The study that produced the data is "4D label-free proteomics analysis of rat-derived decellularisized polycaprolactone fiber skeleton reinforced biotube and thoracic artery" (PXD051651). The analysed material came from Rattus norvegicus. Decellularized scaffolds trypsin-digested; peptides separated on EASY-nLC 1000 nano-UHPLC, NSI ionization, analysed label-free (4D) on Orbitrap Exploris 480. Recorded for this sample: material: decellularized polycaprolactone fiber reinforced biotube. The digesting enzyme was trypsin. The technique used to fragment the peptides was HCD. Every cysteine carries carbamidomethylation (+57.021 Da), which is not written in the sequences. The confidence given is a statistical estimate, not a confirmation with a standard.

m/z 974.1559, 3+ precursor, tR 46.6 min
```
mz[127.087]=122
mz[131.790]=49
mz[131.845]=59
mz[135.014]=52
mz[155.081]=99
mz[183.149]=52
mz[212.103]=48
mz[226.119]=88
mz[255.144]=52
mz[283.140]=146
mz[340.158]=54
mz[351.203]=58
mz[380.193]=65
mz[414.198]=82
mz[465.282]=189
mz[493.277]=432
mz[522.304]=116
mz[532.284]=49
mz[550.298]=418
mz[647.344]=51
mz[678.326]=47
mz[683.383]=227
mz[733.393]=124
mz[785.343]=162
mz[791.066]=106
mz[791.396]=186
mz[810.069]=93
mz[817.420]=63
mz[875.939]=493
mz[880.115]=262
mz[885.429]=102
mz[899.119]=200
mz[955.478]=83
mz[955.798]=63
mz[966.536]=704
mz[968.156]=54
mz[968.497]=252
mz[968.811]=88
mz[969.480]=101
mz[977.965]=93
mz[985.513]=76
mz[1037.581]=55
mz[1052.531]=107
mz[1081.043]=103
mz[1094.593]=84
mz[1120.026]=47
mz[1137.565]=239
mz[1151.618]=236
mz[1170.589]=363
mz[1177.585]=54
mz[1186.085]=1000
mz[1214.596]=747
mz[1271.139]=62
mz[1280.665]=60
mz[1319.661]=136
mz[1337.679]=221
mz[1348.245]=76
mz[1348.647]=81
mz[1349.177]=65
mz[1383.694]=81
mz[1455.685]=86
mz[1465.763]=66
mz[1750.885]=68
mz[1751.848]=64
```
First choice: GPAGPIGPP(+15.99)GPAGQP(+15.99)GDKGEGGAP(+15.99)GLP(+15.99)GIAGPR, 55% or PGAGPIGPP(+15.99)GPAGQP(+15.99)GDKGEGGAP(+15.99)GLP(+15.99)GIAGPR, 15% or something unlisted, 30%
Two adjacent residues could be the other way round.
Neutral mass: 2919.446 Da
Identified fragments, taking the likeliest candidate:
```
mz[127.087]=122 a2
mz[131.790]=49 none
mz[131.845]=59 none
mz[135.014]=52 none
mz[155.081]=99 b2
mz[183.149]=52 none
mz[212.103]=48 none
mz[226.119]=88 b3
mz[255.144]=52 y2-NH3
mz[283.140]=146 b4
mz[340.158]=54 none
mz[351.203]=58 none
mz[380.193]=65 b5
mz[414.198]=82 internal P(+15.99)GDK
mz[465.282]=189 a6
mz[493.277]=432 b6
mz[522.304]=116 a7
mz[532.284]=49 b7-H2O
mz[550.298]=418 b7
mz[647.344]=51 b8
mz[678.326]=47 none
mz[683.383]=227 y7
mz[733.393]=124 y16^2
mz[785.343]=162 none
mz[791.066]=106 none
mz[791.396]=186 none
mz[810.069]=93 none
mz[817.420]=63 b10
mz[875.939]=493 y19^2
mz[880.115]=262 none
mz[885.429]=102 b20^2
mz[899.119]=200 y30^3
mz[955.478]=83 none
mz[955.798]=63 none
mz[966.536]=704 y10
mz[968.156]=54 precursor-H2O^3
mz[968.497]=252 none
mz[968.811]=88 none
mz[969.480]=101 none
mz[977.965]=93 b23^2
mz[985.513]=76 b12
mz[1037.581]=55 y11
mz[1052.531]=107 y23^2
mz[1081.043]=103 y24^2
mz[1094.593]=84 y12
mz[1120.026]=47 none
mz[1137.565]=239 y25^2
mz[1151.618]=236 y13
mz[1170.589]=363 b14
mz[1177.585]=54 y26-NH3^2
mz[1186.085]=1000 y26^2
mz[1214.596]=747 y27^2
mz[1271.139]=62 y28^2
mz[1280.665]=60 y14
mz[1319.661]=136 y29^2
mz[1337.679]=221 y15
mz[1348.245]=76 none
mz[1348.647]=81 none
mz[1349.177]=65 none
mz[1383.694]=81 y31^2
mz[1455.685]=86 b17
mz[1465.763]=66 y16
mz[1750.885]=68 y19
mz[1751.848]=64 b20-H2O
```